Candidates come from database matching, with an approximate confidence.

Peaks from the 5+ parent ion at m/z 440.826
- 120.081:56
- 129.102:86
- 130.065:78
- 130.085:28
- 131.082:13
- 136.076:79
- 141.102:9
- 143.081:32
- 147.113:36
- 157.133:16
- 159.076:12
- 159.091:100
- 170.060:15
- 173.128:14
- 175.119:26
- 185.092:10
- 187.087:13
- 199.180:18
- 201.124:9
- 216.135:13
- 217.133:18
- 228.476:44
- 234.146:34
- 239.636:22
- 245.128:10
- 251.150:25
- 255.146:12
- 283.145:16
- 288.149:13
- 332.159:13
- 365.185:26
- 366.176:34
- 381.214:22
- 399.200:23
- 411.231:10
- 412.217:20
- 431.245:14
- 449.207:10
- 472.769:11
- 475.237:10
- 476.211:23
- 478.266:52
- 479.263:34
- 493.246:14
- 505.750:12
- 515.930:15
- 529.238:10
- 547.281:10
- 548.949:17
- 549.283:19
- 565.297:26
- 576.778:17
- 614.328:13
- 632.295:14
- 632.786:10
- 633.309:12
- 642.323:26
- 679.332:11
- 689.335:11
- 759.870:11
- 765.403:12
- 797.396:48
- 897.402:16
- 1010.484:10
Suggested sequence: AALSAAAAHHHNPWTVSPFSK
P(correct): 0.90
Runners-up: none found
Modifications: none | Chemical formula: C100H146N30O27 | Theoretical neutral mass: 2199.0974 Da | Matched intensity: 36% | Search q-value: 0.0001 | From protein: Endothelial transcription factor GATA-2 (GATA2, P23769) | Protein positions: 103-123 | Species: Homo sapiens | Stretches of unproven order: L3-V16
Fragment assignments:
  159.09 immonium W
  129.10 y1-18
  120.08 immonium F
  478.27 y4
  147.11 y1
  234.15 y2
  143.08 b2
  130.09 y1-17
  565.30 y5
  239.64 y4^2
  381.21 y3
  332.16 internal-SPF
  216.14 y2-18
  759.87 b15-18^2
  547.28 y5-18

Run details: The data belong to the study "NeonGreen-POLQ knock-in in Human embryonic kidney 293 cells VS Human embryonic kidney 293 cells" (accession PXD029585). Species of origin: Homo sapiens. Sample conditions: strain: HEK-293T; material: nuclear extract; extract: mNeonGreen-Trap immunoprecipitation. Cleaved with trypsin. Fragmentation was carried out by HCD, with Orbitrap Exploris 480 as the instrument.